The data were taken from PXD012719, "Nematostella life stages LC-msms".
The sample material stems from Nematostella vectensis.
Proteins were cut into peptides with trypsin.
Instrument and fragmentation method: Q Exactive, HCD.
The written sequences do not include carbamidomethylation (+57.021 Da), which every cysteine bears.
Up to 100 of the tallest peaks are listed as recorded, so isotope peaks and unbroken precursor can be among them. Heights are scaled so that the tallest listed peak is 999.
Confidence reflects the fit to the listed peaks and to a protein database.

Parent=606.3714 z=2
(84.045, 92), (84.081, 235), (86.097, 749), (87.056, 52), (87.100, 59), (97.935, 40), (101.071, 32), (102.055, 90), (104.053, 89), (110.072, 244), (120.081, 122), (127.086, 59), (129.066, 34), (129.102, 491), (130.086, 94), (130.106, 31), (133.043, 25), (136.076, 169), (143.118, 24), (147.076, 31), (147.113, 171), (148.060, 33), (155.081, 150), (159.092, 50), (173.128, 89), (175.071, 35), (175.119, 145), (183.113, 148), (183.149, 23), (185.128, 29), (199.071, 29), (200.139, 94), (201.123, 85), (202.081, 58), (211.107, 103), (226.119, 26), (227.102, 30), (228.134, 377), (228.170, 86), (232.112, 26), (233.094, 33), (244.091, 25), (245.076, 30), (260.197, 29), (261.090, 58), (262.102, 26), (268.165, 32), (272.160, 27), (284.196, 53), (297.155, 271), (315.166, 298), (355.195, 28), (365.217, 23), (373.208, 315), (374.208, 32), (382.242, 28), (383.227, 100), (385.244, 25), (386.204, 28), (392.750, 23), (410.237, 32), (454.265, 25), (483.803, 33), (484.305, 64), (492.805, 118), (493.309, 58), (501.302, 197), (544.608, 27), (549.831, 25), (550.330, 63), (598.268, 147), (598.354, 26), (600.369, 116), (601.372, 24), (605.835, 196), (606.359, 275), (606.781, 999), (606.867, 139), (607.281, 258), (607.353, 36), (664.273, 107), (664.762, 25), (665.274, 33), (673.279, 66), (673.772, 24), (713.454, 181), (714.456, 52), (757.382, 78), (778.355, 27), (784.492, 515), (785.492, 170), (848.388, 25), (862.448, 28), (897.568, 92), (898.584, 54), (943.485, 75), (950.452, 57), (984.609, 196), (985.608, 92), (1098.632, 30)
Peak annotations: y1 = 147.113 | y3 = 373.208 | y4 = 501.302 | y5 = 600.369 | y6 = 713.454 | y7 = 784.492 | y7^2+ = 392.750 | y8 = 897.568 | y9 = 984.609 | y9^2+ = 492.805 | y10^2+ = 549.831 | b2 = 228.134 | b3 = 315.166 | y1-H2O = 129.102 | y1-NH3 = 130.086 | y3-H2O = 355.195 | y9-H2O^2+ = 483.803 | b2-NH3 = 211.107 | b3-H2O = 297.155 | b4-H2O = 410.237 | a2 = 200.139 | int SI-CO = 173.128 | int SI-H2O = 183.113 | int IA = 185.128 | int SI = 201.123 | int NS = 202.081 | int PE = 227.102 | int VK = 228.170 | int SIA = 272.160 | int ALV = 284.196 | int SIAL = 385.244 | int NSIA = 386.204 | int VKPE = 454.265 | immonium E-H2O = 84.045 | immonium K-NH3 = 84.081 | immonium L/I = 86.097 | immonium N = 87.056 | immonium E = 102.055 | immonium L/I 13C = 87.100 | y1-H2O 13C = 130.106 | y3 13C = 374.208 | y9^2+ 13C = 493.309 | y5 13C = 601.372 | y6 13C = 714.456 | y7 13C = 785.492 | y9 13C = 985.608
Top hit: LNSIALVKPEK, 0.99
PTMs: none; Molecular formula: C55H98N14O16; Precursor mass error: -0.2 ppm; Share of listed intensity explained: 57%; Backbone bonds with an ion: 9 of 10; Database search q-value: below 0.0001; Taxon: Nematostella vectensis; Neutral mass: 1210.728 Da; Order taken from the database: P9-E10